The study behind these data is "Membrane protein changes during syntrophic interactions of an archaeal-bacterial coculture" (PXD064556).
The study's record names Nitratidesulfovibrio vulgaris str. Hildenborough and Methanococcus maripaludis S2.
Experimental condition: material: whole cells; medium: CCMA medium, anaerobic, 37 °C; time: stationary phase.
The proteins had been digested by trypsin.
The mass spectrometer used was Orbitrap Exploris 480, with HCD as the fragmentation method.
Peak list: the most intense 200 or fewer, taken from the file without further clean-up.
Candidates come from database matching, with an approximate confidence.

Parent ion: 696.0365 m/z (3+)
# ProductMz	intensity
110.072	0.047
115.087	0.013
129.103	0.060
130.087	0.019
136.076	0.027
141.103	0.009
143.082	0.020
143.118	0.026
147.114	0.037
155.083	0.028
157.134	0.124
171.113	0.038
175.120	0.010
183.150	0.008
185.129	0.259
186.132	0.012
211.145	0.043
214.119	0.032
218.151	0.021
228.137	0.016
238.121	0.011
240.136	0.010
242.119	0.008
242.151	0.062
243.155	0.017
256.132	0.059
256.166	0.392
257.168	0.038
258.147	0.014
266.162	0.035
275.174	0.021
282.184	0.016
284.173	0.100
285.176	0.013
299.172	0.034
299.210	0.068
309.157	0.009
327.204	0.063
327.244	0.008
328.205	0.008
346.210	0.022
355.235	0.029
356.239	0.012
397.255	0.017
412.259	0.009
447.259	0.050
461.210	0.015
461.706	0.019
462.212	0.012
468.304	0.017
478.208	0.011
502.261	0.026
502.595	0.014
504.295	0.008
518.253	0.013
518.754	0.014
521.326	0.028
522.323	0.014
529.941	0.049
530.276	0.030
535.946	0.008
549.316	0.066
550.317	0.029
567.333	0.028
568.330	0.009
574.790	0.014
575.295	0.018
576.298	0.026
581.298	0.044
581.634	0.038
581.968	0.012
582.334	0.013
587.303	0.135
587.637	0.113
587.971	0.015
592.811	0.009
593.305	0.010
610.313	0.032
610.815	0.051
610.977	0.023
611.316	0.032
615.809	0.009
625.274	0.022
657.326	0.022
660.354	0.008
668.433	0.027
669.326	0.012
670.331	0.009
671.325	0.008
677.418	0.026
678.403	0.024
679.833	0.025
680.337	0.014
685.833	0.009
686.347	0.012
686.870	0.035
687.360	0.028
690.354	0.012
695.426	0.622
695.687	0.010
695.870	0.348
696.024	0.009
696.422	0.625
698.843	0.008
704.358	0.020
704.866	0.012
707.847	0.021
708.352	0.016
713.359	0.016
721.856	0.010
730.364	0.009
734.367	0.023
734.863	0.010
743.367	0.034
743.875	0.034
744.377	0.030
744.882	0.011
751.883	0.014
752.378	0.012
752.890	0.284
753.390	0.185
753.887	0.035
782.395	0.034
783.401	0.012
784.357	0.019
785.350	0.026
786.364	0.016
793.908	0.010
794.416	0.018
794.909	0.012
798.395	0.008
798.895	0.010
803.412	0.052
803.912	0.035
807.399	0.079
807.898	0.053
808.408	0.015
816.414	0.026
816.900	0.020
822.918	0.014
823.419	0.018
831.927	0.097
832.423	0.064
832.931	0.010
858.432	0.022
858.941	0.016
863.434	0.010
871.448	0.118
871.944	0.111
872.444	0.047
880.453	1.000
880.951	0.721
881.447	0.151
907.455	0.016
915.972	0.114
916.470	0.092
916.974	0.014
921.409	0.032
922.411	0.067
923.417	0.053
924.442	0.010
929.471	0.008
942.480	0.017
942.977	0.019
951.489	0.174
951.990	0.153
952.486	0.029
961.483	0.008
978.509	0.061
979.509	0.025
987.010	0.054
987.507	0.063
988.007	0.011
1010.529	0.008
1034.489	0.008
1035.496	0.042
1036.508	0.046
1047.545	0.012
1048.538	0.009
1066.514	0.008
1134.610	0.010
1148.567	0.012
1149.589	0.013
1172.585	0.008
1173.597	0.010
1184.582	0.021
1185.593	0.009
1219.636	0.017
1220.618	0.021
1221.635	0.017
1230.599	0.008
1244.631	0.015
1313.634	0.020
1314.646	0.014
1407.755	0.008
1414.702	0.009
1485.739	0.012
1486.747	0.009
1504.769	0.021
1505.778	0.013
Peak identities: y16^2 880.453 | y16^2 13C 880.951 | b3 256.166 | y13^2 752.890 | b2 185.129 | y13^2 13C 753.390 | y18^2 951.489 | y18^2 13C 951.990 | y16^2 13C2 881.447 | a2 157.134 | y16-18^2 871.448 | y17^2 915.972 | y16-18^2 13C 871.944 | y15^2 831.927 | y17^2 13C 916.470 | a4 299.210 | y15^2 13C 832.423 | b4 327.204 | y19^2 13C 987.507 | y9 978.509 | y1-18 129.103 | internal PGT 256.132 | y19^2 987.010 | y14^2 803.412 | y4 447.259 | imm(H) 110.072 | y16-18^2 13C2 872.444 | b3 13C 257.168 | y1 147.114 | y13^2 13C2 753.887 | y14^2 13C 803.912 | internal AAA 214.119 | y18^2 13C2 952.486 | internal PG 155.083 | y5 576.298 | y9 13C 979.509 | y3 346.210 | y2 275.174 | y13 1504.769 | y12^2 704.358 | internal AA 143.082 | y18-18^2 13C 942.977 | y1-17 130.087 | y14-18^2 794.416 | y15-17^2 823.419 | y18-18^2 942.480 | y6 713.359 | y17-17^2 907.455 | y2-17 258.147 | y15-18^2 822.918 | y17^2 13C2 916.974 | b7 582.334 | internal AA-28 115.087 | y13 13C 1505.778 | y12^2 13C 704.866 | b2 13C 186.132 | precursor-17^3 690.354 | y19^2 13C2 988.007 | internal PGT-18 238.121 | y10 1134.610 | y15^2 13C2 832.931 | y8-18 863.434 | internal AAP 240.136 | b4 13C 328.205 | y9-17 961.483
Call: LAAAPGTPWSRPPAHETAQK, probability 99%
Modifications: none
Elemental formula: C93H144N28O27
Bond coverage: 16 of 19
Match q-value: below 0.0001
Protein match: YcaO domain-containing protein (DVU_1223, Q72CR0)
Residues: 34-53
Protein's organism: Nitratidesulfovibrio vulgaris
Neutral mass: 2085.088 Da
Probable co-eluting peptide: AVALLHDNSSYAK [z=2] - b2 171.113 | y2 218.151 | b3 242.151 | b4 355.235 | y6 669.326 | y7 784.357 | y8 921.409 | y9 1034.489